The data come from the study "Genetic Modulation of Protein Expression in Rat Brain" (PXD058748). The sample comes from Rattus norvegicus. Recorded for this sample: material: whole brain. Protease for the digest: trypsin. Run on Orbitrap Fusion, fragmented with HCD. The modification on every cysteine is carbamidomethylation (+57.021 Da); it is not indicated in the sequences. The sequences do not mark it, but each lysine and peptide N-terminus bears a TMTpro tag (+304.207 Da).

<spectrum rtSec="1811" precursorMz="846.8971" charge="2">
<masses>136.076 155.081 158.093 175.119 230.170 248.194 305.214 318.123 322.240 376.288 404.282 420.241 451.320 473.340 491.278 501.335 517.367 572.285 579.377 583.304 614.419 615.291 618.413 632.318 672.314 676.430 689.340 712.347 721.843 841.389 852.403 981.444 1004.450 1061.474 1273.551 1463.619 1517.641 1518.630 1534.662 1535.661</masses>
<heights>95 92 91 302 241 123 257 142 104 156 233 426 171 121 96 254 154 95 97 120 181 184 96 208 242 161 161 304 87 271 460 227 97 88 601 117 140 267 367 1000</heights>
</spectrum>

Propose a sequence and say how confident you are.
* DYEEYGPSICR (0.99)

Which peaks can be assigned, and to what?
136.076 imm. Y
155.081 internal GP
158.093 y1-17
175.119 y1
305.214 intact tag
318.123 y2-17
420.241 b1
583.304 b2
615.291 y5-17
632.318 y5
672.314 y6-17
689.340 y6
712.347 b3
841.389 b4
852.403 y7
981.444 y8
1004.450 b5
1061.474 b6
1273.551 y10

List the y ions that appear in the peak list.
y1, y5, y6, y7, y8 and y10.

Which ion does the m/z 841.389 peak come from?
m/z 841.389 is due to b4, that is, the first 4 residues (DYEE), charge 1+.